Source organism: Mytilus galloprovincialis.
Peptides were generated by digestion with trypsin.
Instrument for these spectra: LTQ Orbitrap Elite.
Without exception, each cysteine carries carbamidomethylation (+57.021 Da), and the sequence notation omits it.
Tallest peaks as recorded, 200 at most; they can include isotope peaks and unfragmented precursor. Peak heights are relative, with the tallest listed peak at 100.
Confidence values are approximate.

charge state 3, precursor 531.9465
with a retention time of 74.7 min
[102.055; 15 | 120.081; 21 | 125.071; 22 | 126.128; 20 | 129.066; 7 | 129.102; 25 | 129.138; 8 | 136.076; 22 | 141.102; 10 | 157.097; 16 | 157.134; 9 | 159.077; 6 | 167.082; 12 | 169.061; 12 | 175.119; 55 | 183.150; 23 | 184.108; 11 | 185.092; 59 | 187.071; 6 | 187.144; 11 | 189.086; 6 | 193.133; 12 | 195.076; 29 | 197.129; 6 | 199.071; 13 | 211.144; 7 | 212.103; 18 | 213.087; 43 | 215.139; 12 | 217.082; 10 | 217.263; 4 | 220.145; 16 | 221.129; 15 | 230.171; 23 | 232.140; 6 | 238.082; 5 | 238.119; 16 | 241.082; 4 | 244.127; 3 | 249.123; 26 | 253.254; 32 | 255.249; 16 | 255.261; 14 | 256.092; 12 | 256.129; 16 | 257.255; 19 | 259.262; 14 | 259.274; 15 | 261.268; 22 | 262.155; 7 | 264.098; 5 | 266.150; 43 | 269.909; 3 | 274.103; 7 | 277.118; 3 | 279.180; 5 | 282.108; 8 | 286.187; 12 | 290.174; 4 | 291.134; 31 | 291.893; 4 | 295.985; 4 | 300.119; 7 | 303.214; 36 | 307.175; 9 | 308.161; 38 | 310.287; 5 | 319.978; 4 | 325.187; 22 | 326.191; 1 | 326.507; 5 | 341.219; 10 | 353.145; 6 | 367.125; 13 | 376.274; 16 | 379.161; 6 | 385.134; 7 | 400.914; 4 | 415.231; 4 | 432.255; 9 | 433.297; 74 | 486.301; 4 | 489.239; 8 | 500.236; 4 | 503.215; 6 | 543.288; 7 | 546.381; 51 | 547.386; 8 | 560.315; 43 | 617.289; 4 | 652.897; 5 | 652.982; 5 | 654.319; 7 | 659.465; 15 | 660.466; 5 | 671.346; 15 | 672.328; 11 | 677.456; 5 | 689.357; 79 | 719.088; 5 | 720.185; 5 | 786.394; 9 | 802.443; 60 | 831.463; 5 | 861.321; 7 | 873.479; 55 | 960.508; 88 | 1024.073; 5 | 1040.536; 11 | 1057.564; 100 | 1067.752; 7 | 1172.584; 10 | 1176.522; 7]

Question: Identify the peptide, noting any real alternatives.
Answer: NPLPDPSAIEQEKR
Confidence: 99%

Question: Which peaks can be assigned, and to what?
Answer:
| m/z | ion |
|---|---|
| 175.119 | y1 |
| 303.214 | y2 |
| 432.255 | y3 |
| 560.315 | y4 |
| 689.357 | y5 |
| 802.443 | y6 |
| 873.479 | y7 |
| 960.508 | y8 |
| 1057.564 | y9 |
| 1172.584 | y10 |
| 212.103 | b2 |
| 325.187 | b3 |
| 286.187 | y2-NH3 |
| 415.231 | y3-NH3 |
| 543.288 | y4-NH3 |
| 671.346 | y5-H2O |
| 672.328 | y5-NH3 |
| 1040.536 | y9-NH3 |
| 195.076 | b2-NH3 |
| 307.175 | b3-H2O |
| 308.161 | b3-NH3 |
| 617.289 | b6-NH3 |
| 184.108 | a2 |
| 238.119 | int PSA-H2O |
| 256.129 | int PSA |
| 282.108 | int DPS-H2O |
| 300.119 | int DPS |
| 500.236 | int IEQE |
| 102.055 | Imm-E |
| 326.191 | b3+i |

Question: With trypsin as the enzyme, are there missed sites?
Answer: Total missed: 1 (after K13).